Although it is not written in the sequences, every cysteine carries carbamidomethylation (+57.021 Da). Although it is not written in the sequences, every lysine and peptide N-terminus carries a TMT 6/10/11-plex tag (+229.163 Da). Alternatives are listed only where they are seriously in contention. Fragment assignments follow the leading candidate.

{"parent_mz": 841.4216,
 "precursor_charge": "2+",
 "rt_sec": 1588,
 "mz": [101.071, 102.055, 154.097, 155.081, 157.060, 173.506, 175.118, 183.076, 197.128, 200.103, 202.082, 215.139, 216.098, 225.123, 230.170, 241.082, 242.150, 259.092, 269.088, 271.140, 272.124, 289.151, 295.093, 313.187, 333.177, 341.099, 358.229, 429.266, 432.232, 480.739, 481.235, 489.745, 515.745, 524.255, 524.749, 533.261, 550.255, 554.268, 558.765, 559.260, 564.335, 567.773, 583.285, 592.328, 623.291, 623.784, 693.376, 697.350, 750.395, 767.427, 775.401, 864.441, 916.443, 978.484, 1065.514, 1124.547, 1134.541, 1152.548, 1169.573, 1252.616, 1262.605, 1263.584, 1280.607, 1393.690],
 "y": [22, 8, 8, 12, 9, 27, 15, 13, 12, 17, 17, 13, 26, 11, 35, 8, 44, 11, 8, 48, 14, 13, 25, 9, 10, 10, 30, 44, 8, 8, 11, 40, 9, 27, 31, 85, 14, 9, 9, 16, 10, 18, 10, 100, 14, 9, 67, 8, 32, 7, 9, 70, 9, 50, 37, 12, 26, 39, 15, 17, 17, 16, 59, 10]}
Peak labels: 592.328 -> b3, 864.441 -> b6, 693.376 -> b4, 1280.607 -> b10, 978.484 -> b7, 271.140 -> y3-H2O, 429.266 -> b2, 242.150 -> int. QI, 1152.548 -> b9, 1065.514 -> b8, 230.170 -> tag ion, 750.395 -> b5, 358.229 -> b1, 216.098 -> int. SQ, 1134.541 -> b9-H2O, 101.071 -> Q immonium, 200.103 -> int. QA, 1252.616 -> a10, 1262.605 -> b10-H2O, 202.082 -> int. NS, 1263.584 -> b10-NH3, 272.124 -> y3-NH3, 289.151 -> y3, 1124.547 -> a9, 1393.690 -> b11, 564.335 -> a3, 313.187 -> int. IQA
Peptide call: QAYTGNNSSQIQAA
Match probability: 0.99
Formula: C67[13C]4H113N20[15N]O26 | Intensity explained: 61% | Backbone bonds with an ion: 11 of 13 | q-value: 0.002 | Peptide ends: one end was not made by the enzyme | Stretches of unproven order: Q12-A14

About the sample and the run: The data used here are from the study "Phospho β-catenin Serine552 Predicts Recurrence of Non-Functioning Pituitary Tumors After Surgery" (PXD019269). Sampled organism(s): Homo sapiens. Recorded for this sample: material: pituitary tumour tissue; clinical group: non-functioning pituitary tumour; extract: TiO2 phosphopeptide enrichment; tmt channels: non-invasive/non-recurrent (126), invasive (127, 129), recurrent (130); fraction: bRPLC fraction 10. The proteins were cleaved with trypsin. Measured on LTQ Orbitrap (HCD).